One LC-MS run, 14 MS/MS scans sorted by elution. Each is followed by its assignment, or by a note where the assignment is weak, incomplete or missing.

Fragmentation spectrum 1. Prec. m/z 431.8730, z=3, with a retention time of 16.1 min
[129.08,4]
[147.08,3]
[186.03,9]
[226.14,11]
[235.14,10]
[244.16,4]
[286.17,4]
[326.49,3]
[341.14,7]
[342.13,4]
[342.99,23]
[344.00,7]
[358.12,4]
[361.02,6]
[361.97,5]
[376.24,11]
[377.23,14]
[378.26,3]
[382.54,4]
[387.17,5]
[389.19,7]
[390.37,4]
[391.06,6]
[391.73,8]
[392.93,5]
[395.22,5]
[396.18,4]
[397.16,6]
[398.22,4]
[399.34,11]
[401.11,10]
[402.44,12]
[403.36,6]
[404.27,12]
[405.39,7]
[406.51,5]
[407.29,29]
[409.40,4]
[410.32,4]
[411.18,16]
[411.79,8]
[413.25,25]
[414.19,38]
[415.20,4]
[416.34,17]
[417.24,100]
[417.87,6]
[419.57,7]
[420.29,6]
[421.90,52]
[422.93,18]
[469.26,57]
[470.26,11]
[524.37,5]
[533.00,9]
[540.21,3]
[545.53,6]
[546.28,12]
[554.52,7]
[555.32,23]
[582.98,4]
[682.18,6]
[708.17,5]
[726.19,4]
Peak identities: no assignments
Best candidate: no reliable match

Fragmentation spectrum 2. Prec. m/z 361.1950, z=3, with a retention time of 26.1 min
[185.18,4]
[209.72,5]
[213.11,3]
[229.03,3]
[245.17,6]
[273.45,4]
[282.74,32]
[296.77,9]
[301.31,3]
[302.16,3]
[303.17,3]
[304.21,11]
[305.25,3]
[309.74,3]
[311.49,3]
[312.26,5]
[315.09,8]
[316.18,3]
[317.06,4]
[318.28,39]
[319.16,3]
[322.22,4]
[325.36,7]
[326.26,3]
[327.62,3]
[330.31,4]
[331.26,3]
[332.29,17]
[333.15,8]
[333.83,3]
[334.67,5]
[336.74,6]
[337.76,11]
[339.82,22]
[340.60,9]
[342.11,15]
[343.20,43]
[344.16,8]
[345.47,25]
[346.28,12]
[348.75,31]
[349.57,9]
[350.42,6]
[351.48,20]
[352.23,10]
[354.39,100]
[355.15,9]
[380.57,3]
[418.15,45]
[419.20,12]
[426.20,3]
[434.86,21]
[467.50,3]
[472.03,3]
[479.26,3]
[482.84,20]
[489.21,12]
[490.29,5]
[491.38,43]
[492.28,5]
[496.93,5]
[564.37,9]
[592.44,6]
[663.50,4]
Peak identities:
| m/z | ion |
|---|---|
| 304.21 | y2 |
| 418.15 | y3 |
| 489.21 | y4 |
| 434.86 | y7++ |
| 491.38 | y8++ |
| 213.11 | b2 |
| 479.26 | b4 |
| 592.44 | b5 |
| 296.77 | b5++ |
| 663.50 | b6 |
| 185.18 | a2 |
| 332.29 | b6++ or b3-H2O |
| 419.20 | y3 iso1 |
| 490.29 | y4 iso1 |
Best candidate: VIHELANER at M+1
Posterior probability: 0.85
Mods: none
Formula: C46H77N15O15
Backbone bonds with an ion: 6 of 8
Species: Homo sapiens

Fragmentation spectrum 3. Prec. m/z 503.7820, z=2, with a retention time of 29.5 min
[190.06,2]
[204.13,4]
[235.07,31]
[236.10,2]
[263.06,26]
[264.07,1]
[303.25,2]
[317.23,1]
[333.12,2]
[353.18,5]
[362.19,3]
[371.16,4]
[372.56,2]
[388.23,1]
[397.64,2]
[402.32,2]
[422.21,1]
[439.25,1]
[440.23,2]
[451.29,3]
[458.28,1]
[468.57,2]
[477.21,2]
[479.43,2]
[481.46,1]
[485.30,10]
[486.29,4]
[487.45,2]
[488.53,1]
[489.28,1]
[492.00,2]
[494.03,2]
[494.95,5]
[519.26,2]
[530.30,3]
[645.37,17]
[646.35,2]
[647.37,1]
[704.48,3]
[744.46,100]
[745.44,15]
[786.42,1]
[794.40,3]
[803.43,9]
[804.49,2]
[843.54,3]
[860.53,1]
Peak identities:
| m/z | ion |
|---|---|
| 204.13 | y2 |
| 303.25 | y3 |
| 530.30 | y5 |
| 645.37 | y6 |
| 744.46 | y7 |
| 843.54 | y8 |
| 263.06 | b2 |
| 362.19 | b3 |
| 477.21 | b4 |
| 704.48 | b6 |
| 803.43 | b7 |
| 235.07 | a2 |
| 494.95 | p-H2O++ |
| 646.35 | y6 iso1 |
| 745.44 | y7 iso1 |
| 804.49 | b7 iso1 |
Best candidate: YVVDQVVGK
Posterior probability: 0.99
Mods: none
Formula: C46H75N11O14
Precursor error: -0.0 ppm
Backbone bonds with an ion: 6 of 8
Species: Homo sapiens

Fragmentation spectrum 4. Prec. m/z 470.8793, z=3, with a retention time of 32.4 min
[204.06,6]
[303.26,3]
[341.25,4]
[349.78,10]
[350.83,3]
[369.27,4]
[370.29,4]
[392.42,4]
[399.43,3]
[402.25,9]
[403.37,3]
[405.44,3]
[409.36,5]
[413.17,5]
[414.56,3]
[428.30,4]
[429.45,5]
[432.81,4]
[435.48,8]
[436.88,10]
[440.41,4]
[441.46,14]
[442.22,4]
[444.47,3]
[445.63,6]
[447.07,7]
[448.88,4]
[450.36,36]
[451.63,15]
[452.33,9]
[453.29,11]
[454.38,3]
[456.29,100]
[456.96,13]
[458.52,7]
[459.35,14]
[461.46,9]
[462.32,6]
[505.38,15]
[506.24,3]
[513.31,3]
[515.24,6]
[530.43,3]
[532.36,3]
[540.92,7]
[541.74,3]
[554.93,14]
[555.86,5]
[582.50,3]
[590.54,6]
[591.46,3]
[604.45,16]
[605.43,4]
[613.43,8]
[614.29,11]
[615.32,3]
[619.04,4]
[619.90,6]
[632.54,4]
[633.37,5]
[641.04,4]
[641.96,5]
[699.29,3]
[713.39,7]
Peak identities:
| m/z | ion |
|---|---|
| 204.06 | y2 |
| 303.26 | y3 |
| 402.25 | y4 |
| 349.78 | y6++ |
| 515.24 | b4 |
| 614.29 | b5 |
| 713.39 | b6 |
| 441.46 | b7++ |
| 505.38 | b8++ |
| 554.93 | b9++ |
| 604.45 | b10++ |
| 403.37 | y4 iso1 |
| 615.32 | b5 iso1 |
Best candidate: HVDYVVDQVVGK, carrying an iron(III) ion in place of three protons (+52.911 Da) at an undetermined site
Posterior probability: 0.90
Species: Homo sapiens

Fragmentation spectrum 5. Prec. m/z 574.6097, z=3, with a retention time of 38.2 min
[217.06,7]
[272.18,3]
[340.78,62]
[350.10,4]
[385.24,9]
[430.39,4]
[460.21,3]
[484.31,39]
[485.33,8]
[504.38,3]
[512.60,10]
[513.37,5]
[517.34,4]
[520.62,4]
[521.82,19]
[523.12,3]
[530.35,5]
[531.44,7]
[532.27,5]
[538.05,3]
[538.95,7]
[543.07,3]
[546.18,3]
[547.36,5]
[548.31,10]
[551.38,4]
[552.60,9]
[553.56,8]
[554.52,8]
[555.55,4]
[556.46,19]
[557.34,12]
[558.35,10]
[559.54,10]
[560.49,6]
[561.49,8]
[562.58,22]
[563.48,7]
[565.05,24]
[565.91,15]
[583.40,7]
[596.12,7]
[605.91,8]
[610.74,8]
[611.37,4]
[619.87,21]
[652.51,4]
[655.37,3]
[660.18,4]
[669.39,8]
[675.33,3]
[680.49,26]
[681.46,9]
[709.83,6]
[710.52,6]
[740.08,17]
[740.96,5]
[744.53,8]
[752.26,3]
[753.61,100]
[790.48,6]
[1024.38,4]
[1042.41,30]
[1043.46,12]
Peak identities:
| m/z | ion |
|---|---|
| 272.18 | y2 |
| 385.24 | y3 |
| 484.31 | y4 |
| 583.40 | y5 |
| 680.49 | y6 |
| 340.78 | y6++ |
| 531.44 | y9++ |
| 652.51 | y11++ |
| 709.83 | y12++ |
| 753.61 | y13++ |
| 217.06 | b2 |
| 790.48 | b7 |
| 1042.41 | b9 |
| 521.82 | b9++ |
| 619.87 | b11++ |
| 669.39 | b12++ |
| 744.53 | y13-H2O++ |
| 1024.38 | b9-H2O |
| 512.60 | b9-H2O++ |
| 485.33 | y4 iso1 |
| 681.46 | y6 iso1 |
| 1043.46 | b9 iso1 |
Best candidate: SESDLEETEPVVIPR with a sodium ion in place of a proton (+21.982 Da); the site is not settled
Posterior probability: 0.90
Species: Homo sapiens

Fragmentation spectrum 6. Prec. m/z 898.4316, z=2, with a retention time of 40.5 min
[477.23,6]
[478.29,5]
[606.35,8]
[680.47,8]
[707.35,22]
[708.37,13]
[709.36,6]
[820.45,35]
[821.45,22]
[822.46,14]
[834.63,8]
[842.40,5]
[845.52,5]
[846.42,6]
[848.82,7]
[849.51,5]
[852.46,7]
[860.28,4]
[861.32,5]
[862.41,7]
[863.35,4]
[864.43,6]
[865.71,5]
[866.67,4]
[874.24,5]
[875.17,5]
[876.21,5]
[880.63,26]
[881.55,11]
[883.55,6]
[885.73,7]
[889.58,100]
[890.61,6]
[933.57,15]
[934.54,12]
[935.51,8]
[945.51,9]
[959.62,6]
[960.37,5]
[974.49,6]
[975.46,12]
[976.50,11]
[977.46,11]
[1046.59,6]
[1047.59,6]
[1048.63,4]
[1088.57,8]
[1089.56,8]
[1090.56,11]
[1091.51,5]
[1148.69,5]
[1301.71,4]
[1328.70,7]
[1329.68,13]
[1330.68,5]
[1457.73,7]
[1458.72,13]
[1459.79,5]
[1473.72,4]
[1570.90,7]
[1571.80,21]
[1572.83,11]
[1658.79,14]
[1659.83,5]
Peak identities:
| m/z | ion |
|---|---|
| 477.23 | y5 |
| 606.35 | y6 |
| 707.35 | y7 |
| 820.45 | y8 |
| 933.57 | y9 |
| 1046.59 | y10 |
| 1458.72 | y13 |
| 1571.80 | y14 |
| 1658.79 | y15 |
| 976.50 | b8 |
| 1089.56 | b9 |
| 845.52 | b7-H2O |
| 846.42 | b7-NH3 |
| 1301.71 | b11-H2O |
| 1473.72 | b13-H2O |
| 889.58 | p-H2O++ |
| 821.45 | y8 iso1 |
| 1459.79 | y13 iso1 |
| 1572.83 | y14 iso1 |
| 1659.83 | y15 iso1 |
Best candidate: HSLEC[Carbamidomethyl]TLILTEGDSAK, carrying a sodium ion in place of a proton (+21.982 Da) at an undetermined site
Posterior probability: 0.90
Species: Homo sapiens

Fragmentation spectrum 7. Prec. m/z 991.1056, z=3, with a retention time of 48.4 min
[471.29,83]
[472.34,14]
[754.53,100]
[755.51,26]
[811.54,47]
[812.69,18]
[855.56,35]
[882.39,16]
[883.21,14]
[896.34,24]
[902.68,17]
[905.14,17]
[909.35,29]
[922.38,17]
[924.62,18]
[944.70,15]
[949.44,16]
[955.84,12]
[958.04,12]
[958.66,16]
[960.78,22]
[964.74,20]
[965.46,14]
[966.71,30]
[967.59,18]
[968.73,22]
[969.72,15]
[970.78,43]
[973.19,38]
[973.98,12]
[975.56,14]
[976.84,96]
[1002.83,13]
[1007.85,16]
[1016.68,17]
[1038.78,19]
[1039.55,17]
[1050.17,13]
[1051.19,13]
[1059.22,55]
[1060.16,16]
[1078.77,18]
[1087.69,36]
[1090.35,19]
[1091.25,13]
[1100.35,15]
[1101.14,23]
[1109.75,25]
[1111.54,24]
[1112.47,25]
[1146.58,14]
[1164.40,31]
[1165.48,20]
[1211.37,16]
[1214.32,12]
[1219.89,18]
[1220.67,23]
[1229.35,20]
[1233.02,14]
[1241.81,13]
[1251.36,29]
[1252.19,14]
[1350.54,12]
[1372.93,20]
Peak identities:
| m/z | ion |
|---|---|
| 471.29 | y4 |
| 754.53 | y7 |
| 855.56 | y8 |
| 968.73 | y9 |
| 1350.54 | y12 |
| 882.39 | y17++ |
| 966.71 | y19++ |
| 1038.78 | y21++ |
| 896.34 | b7 |
| 1111.54 | b10 |
| 811.54 | b16++ |
| 902.68 | b17++ |
| 1059.22 | b20++ |
| 1109.75 | b21++ |
| 1251.36 | b24++ |
| 965.46 | b8-H2O |
| 1050.17 | b20-H2O++ |
| 472.34 | y4 iso1 |
| 755.51 | y7 iso1 |
| 969.72 | y9 iso1 |
Best candidate: VEFDEEFSGAPVEGAGEEALTPSVPINK with an iron(III) ion in place of three protons (+52.911 Da) (unlocalised)
Posterior probability: 0.40

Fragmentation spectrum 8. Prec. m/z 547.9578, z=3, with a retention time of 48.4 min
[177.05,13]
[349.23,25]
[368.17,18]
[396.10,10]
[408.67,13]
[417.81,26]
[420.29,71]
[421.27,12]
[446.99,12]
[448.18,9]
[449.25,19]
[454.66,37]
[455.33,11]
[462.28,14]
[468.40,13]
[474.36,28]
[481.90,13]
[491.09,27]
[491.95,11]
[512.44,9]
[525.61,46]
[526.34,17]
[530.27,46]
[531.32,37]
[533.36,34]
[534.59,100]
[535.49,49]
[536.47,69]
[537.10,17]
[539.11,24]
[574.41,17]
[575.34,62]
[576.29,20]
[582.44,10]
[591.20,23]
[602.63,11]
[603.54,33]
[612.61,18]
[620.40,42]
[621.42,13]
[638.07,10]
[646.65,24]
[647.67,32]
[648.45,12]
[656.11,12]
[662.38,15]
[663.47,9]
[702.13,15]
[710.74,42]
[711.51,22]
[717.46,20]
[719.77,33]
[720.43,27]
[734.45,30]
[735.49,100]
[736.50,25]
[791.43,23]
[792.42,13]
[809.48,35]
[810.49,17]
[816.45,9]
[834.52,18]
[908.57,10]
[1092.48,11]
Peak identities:
| m/z | ion |
|---|---|
| 349.23 | y3 |
| 420.29 | y4 |
| 533.36 | y5 |
| 620.40 | y6 |
| 734.45 | y7 |
| 491.09 | y9++ |
| 534.59 | y10++ |
| 591.20 | y11++ |
| 719.77 | y13++ |
| 462.28 | b4 |
| 575.34 | b5 |
| 662.38 | b6 |
| 809.48 | b7 |
| 908.57 | b8 |
| 454.66 | b8++ |
| 647.67 | b12++ |
| 717.46 | y7-NH3 |
| 816.45 | y8-NH3 |
| 791.43 | b7-H2O |
| 177.05 | a2 |
| 421.27 | y4 iso1 |
| 576.29 | b5 iso1 |
| 621.42 | y6 iso1 |
| 792.42 | b7-H2O iso1 |
| 810.49 | b7 iso1 |
Best candidate: GFQQ[Deamidated]ISFVNSIATTK
Posterior probability: 0.50
Other possibilities: GFQ[Deamidated]QISFVNSIATTK 0.45
Same sequence; the site is what is uncertain.
Species: Homo sapiens

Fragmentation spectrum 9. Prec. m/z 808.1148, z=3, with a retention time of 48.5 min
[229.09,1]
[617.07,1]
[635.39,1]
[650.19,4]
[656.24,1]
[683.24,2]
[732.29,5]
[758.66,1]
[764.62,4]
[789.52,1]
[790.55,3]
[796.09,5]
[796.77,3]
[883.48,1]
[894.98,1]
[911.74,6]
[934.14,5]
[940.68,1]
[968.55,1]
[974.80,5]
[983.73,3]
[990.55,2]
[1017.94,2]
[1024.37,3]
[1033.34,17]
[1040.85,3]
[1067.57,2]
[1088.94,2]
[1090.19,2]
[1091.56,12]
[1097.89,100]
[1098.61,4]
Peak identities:
| m/z | ion |
|---|---|
| 911.74 | b15++ |
| 983.73 | b17++ |
| 1097.89 | b19++ |
| 1033.34 | y18++ or b18++ |
Best candidate: KTQLEHILLRPDTYIGSVEPL
Posterior probability: 0.85
Mods: none
Formula: C110H180N28O33
Precursor error: -1.7 ppm
Backbone bonds with an ion: 3 of 20
Species: Homo sapiens

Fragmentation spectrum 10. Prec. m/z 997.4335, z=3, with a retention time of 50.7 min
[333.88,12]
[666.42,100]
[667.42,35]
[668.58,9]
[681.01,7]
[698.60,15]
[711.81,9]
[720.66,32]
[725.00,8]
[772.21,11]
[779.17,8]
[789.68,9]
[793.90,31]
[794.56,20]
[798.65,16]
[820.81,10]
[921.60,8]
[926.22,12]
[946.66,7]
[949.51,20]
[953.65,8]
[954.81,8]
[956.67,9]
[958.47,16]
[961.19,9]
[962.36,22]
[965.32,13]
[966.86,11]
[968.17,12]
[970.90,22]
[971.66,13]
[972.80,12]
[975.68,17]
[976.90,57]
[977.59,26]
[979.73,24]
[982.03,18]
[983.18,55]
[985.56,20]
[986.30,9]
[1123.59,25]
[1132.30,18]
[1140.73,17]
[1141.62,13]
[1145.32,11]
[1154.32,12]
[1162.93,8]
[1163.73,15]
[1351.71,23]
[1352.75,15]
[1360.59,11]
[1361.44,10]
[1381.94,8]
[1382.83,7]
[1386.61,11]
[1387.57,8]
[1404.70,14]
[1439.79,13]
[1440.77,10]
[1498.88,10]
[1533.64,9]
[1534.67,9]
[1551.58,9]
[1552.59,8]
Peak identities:
| m/z | ion |
|---|---|
| 666.42 | y6 |
| 333.88 | y6++ |
| 1140.73 | y10 |
| 1439.79 | y13 |
| 720.66 | y13++ |
| 793.90 | y14++ |
| 1123.59 | b10 |
| 1404.70 | b12 |
| 1551.58 | b13 |
| 1162.93 | b20++ |
| 1386.61 | b12-H2O |
| 1533.64 | b13-H2O |
| 667.42 | y6 iso1 |
| 1141.62 | y10 iso1 |
| 1387.57 | b12-H2O iso1 |
| 1440.77 | y13 iso1 |
| 1552.59 | b13 iso1 |
Best candidate: KTSFDQDSDVDIFPSDFPTEPPSLPR plus an iron(III) ion in place of three protons (+52.911 Da), site not determined
Posterior probability: 0.40

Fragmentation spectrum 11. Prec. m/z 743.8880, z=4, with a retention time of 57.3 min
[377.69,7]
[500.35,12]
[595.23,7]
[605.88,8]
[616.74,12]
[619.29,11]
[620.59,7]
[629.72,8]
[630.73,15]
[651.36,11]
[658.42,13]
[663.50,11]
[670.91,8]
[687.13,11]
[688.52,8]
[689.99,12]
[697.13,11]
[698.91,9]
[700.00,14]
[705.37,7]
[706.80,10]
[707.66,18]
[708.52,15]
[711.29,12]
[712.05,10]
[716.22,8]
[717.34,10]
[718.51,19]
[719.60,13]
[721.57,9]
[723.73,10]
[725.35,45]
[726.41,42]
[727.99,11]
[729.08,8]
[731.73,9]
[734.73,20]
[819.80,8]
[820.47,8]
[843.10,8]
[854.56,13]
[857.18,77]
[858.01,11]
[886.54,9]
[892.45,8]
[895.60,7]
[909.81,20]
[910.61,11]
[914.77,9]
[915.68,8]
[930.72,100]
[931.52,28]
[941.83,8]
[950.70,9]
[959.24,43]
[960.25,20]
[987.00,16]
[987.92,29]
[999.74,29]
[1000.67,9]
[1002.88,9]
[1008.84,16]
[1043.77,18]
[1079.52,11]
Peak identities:
| m/z | ion |
|---|---|
| 857.18 | y15++ |
| 930.72 | y16++ |
| 987.00 | y17++ |
| 1043.77 | y18++ |
| 619.29 | b5 |
| 718.51 | b6 |
| 999.74 | b9 |
| 500.35 | b9++ |
| 886.54 | b8 or b16++ |
| 1000.67 | b9 iso1 |
Best candidate: VEKVYVPALIFGQLLTSSNYDDDEKK at M+1
Posterior probability: 0.85
Mods: none
Formula: C135H211N31O44
Backbone bonds with an ion: 6 of 25
Species: Homo sapiens

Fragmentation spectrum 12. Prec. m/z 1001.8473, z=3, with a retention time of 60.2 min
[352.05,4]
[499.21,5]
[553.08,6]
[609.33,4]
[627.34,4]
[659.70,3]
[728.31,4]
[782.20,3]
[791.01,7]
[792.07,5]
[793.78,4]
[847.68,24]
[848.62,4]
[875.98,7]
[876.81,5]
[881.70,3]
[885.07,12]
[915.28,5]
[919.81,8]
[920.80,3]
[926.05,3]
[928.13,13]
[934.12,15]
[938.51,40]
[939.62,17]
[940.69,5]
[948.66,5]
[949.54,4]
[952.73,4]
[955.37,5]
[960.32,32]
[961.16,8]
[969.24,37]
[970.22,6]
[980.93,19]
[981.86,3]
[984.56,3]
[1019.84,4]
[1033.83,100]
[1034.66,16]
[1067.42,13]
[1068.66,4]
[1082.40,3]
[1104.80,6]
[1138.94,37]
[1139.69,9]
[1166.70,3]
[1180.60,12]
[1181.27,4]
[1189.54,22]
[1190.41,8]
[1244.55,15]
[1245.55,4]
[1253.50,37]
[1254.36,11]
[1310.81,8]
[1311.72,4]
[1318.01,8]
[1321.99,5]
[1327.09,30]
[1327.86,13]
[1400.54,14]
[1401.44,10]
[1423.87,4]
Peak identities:
| m/z | ion |
|---|---|
| 352.05 | y2 |
| 499.21 | y3 |
| 627.34 | y4 |
| 728.31 | y5 |
| 938.51 | y7 |
| 1067.42 | y8 |
| 1166.70 | y9 |
| 1253.50 | y10 |
| 1310.81 | y11 |
| 1423.87 | y12 |
| 609.33 | b5 |
| 948.66 | b8 |
| 1104.80 | b9 |
| 553.08 | b9++ |
| 791.01 | b13++ |
| 847.68 | b14++ |
| 875.98 | b15++ |
| 969.24 | b17++ |
| 1033.83 | b18++ |
| 1138.94 | b20++ |
| 1327.09 | b23++ |
| 885.07 | b23+++ |
| 1400.54 | b24++ |
| 934.12 | b24+++ |
| 960.32 | b17-H2O++ |
| 1180.60 | b21-NH3++ or b21-H2O++ |
| 1244.55 | b22-H2O++ or b22-NH3++ |
| 939.62 | y7 iso1 |
| 949.54 | b8 iso1 |
| 1254.36 | y10 iso1 |
| 1311.72 | y11 iso1 |
Best candidate: TQLEHILLRPDTYIGSVEPLTQFM[Oxidation]W
Posterior probability: 0.98
Mods: oxidation on M24
Formula: C138H211N33O40S
Precursor error: -0.4 ppm
Backbone bonds with an ion: 14 of 24
Species: Homo sapiens

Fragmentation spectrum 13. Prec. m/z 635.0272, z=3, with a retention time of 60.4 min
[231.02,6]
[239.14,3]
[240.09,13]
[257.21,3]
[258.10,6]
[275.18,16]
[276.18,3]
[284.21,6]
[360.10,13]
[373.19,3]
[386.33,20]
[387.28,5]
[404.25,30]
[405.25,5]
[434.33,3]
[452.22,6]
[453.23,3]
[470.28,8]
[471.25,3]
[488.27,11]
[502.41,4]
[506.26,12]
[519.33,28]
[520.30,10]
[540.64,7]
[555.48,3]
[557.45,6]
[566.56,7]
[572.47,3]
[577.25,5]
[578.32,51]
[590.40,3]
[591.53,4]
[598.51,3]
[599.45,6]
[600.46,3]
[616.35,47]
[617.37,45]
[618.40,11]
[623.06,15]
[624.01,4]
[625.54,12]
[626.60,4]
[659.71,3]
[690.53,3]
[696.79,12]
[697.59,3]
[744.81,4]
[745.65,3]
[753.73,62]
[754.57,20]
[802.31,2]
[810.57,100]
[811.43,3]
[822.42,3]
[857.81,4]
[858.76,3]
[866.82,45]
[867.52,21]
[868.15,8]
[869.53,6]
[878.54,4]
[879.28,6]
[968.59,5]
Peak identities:
| m/z | ion |
|---|---|
| 373.19 | y3 |
| 566.56 | y9++ |
| 623.06 | y10++ |
| 696.79 | y11++ |
| 753.73 | y12++ |
| 810.57 | y13++ |
| 866.82 | y14++ |
| 578.32 | y14+++ |
| 616.35 | y15+++ |
| 284.21 | b3 |
| 822.42 | b14++ |
Best candidate: GLLIN[Deamidated]FIHHNWPSLLK
Posterior probability: 0.45
Other possibilities: GLLINFIHHN[Deamidated]WPSLLK 0.40
Same sequence; the site is what is uncertain.
Species: Homo sapiens

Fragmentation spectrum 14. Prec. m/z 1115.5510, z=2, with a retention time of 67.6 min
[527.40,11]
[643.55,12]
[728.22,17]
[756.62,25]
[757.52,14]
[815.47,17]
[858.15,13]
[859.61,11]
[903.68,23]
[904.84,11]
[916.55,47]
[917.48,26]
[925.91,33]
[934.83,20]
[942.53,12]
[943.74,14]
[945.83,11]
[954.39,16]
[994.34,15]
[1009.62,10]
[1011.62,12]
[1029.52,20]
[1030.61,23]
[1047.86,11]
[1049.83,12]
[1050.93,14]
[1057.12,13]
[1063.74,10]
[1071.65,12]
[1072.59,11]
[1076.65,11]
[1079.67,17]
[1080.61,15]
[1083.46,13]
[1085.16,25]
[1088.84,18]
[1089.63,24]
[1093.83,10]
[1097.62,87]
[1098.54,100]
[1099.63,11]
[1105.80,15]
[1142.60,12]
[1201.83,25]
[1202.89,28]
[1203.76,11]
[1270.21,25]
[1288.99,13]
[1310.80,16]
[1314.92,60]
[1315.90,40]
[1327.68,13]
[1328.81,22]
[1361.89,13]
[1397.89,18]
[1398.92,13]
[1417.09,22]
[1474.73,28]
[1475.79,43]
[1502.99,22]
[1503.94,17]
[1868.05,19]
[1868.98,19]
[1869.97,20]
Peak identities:
| m/z | ion |
|---|---|
| 527.40 | y4 |
| 728.22 | y6 |
| 815.47 | y7 |
| 916.55 | y8 |
| 1029.52 | y9 |
| 1142.60 | y10 |
| 1327.68 | y12 |
| 1474.73 | y13 |
| 1868.98 | y17 |
| 643.55 | b6 |
| 756.62 | b7 |
| 903.68 | b8 |
| 1088.84 | b10 |
| 1201.83 | b11 |
| 1314.92 | b12 |
| 1502.99 | b14 |
| 1071.65 | b10-NH3 |
| 1397.89 | b13-H2O |
| 757.52 | b7 iso1 |
| 904.84 | b8 iso1 |
| 917.48 | y8 iso1 |
| 1315.90 | b12 iso1 |
| 1503.94 | b14 iso1 |
| 1869.97 | y17 iso1 |
Best candidate: VYVPALIFGQLLTSSNYDDD
Posterior probability: 0.99
Mods: none
Formula: C102H152N22O34
Precursor error: +1.5 ppm
Backbone bonds with an ion: 10 of 19
Species: Homo sapiens

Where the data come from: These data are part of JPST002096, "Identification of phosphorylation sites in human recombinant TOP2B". Species: Homo sapiens. Sample conditions: strain: HEK293 (protein source); material: recombinant deubiquitinated TOP2B protein, gel band; treatment: ERK2 kinase; method: nano C18 LC-MS/MS, LTQ-Orbitrap Velos Pro, CID top-10. The proteins were cleaved with trypsin. Acquired with CID fragmentation. Expect fragment mass errors of up to 0.5 m/z.